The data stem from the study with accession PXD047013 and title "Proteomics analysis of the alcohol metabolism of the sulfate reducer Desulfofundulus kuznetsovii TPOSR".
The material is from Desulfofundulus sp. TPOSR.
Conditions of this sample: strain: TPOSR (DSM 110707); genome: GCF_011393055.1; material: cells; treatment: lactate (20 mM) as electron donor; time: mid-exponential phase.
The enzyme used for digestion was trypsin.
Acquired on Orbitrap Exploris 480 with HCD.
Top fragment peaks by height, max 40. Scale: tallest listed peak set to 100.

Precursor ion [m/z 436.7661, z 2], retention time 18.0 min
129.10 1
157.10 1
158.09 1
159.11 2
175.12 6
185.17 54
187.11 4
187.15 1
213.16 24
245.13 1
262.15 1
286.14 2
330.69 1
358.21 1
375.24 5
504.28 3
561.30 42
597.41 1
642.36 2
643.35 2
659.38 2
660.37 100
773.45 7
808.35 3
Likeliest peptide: VIVGELSR
Confidence: confident, 99%
Chemical formula: C38H69N11O12
Monoisotopic mass: 871.5127 Da
Intensity explained: 95%
Backbone bonds with an ion: 7 of 7
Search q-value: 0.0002
Order not shown by the fragments: none
Fragment assignments:
y1 175.12
y2 262.15
y3 375.24
y4 504.28
y5 561.30
y6 660.37
y6^2 330.69
y7 773.45
b2 213.16
y1-NH3 158.09
y2-NH3 245.13
y3-NH3 358.21
y6-H2O 642.36
y6-NH3 643.35
a2 185.17
VG-CO internal 129.10
VG internal 157.10
VGE internal 286.14